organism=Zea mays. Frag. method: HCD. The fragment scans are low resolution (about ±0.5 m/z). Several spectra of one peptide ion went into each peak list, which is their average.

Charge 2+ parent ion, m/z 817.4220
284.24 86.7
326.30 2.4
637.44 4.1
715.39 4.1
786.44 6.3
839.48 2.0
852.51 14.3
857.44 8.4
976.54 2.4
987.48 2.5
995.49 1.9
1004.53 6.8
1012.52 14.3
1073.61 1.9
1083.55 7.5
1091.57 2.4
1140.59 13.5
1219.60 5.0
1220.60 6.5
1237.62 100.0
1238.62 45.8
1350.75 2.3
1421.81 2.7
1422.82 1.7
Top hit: VLALPGAC(cam)GASNAAFSK
Est. probability: 0.99
Formula: C71H116N20O22S
Calculated monoisotopic mass: 1632.8294 Da
Matched intensity: 89%
Order not shown by the fragments: V1-L2, A10-S11, N12-K17
Matched peaks: y13 (1237.62), b3 (284.24), y13 13C (1238.62), y9 (852.51), y10 (1012.52), y12 (1140.59), y11 (1083.55), y13-NH3 (1220.60), y13-H2O (1219.60), y6 (637.44), y15 (1421.81), y14 (1350.75), b9 (839.48), y10-NH3 (995.49), y15 13C (1422.82)